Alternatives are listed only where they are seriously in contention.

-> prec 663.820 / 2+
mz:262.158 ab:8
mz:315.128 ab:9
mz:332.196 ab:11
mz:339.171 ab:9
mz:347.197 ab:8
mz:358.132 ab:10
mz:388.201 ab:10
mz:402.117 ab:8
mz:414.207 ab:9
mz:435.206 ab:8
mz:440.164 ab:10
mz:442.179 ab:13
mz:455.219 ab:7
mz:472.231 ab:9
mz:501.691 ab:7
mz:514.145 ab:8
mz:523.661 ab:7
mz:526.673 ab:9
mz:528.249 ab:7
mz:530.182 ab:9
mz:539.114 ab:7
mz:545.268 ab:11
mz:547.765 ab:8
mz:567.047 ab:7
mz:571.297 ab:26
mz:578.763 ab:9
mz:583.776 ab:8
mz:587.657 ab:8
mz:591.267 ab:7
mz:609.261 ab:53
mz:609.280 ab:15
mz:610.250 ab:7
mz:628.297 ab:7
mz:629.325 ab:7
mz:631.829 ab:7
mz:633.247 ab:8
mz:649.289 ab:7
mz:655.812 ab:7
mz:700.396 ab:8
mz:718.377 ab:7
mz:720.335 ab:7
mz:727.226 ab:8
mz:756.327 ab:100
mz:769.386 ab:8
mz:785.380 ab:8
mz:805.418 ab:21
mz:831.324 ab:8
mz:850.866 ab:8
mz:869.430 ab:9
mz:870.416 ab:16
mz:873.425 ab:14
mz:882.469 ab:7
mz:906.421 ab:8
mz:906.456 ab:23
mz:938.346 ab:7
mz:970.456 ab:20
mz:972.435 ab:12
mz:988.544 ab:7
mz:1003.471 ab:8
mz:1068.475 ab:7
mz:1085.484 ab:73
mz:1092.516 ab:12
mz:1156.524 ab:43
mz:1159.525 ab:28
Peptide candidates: {"AVADTLFEM(ox)ASR": "99%"}
Chemical formula: C56H91N15O20S
Calculated monoisotopic mass: 1325.6286 Da
Bonds covered: 7 of 11
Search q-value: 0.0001
Observed mass: 1325.625 Da
Order not shown by the fragments: E8-R12
Fragment matches: 609.261 is y5, 756.327 is y6 +F, 435.206 is y7++ +L, 970.456 is y8 +T, 1085.484 is y9 +D, 1156.524 is y10 +A, 578.763 is y10++, 628.297 is y11++ +V, 571.297 is b6, 718.377 is b7 +F, 805.418 is y7-CH4SO, 906.456 is y8-CH4SO, 1092.516 is y10-CH4SO

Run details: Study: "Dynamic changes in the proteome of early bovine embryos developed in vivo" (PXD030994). Organism of origin: Bos taurus. Conditions of this sample: strain: Holstein (donor dams); material: pooled embryos; setting: developed in vivo; time: blastocyst. Proteins were subjected to digestion with trypsin. Data acquired on timsTOF Pro.